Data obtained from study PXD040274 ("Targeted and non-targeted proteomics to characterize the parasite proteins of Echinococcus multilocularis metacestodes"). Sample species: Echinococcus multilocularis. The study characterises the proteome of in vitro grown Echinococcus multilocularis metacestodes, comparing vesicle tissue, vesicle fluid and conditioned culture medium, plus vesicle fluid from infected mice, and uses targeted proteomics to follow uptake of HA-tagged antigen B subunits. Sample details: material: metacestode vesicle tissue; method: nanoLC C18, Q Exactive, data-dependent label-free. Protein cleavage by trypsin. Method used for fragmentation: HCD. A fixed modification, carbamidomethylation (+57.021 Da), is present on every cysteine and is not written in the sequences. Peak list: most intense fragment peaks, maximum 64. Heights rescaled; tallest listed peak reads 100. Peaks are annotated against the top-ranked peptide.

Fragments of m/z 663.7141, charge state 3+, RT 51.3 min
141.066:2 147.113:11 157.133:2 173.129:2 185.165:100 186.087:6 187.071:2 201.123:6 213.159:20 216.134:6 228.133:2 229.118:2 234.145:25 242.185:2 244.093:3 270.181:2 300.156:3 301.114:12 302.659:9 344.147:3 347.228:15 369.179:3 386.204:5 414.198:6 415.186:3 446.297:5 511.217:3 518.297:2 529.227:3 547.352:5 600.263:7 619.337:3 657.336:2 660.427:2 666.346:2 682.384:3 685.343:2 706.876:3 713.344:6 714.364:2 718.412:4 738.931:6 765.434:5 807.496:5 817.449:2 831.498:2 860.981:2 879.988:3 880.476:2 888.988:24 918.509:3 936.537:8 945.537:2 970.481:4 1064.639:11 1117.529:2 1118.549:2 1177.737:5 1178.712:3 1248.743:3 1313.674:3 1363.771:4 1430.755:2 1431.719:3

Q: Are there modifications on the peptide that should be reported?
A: No, none.

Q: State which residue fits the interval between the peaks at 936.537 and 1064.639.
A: Spacing 128.102 -> lysine (K), residue mass 128.095.

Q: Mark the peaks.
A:
y1 +K: 147.113
y2 +S: 234.145
y3 +L: 347.228
y4 +V: 446.297
y6 +LT: 660.427
y7 +F: 807.496
y8 +E: 936.537
y9 +K: 1064.639
y11 +AL: 1248.743
y12 +D: 1363.771
y13 2+ +L: 738.931
y17 2+: 888.988
y18 2+ +I: 945.537
b2 +VI: 213.159
b3 +G: 270.181
y2-H2O: 216.134
y17-H2O 2+: 879.988
y17-NH3 2+: 880.476
b11-H2O 2+: 518.297
a2: 185.165
a3: 242.185
internal TV-CO: 173.129
internal GGA: 186.087
internal AD: 187.071
internal TV: 201.123
internal IGG: 228.133
internal DL: 229.118
internal GAD: 244.093
internal ADL: 300.156
internal GGAD: 301.114
internal DLD: 344.147

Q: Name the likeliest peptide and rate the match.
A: VIGGADLDALKEFLTVLSK
Estimated probability: 99%

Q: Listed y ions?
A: y1, y2, y3, y4, y6, y7, y8, y9, y11, y12, y13, y17 and y18.

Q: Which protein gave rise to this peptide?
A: Sulfhydryl oxidase (EmuJ_000245600, A0A087W1X2), residues 271 to 289.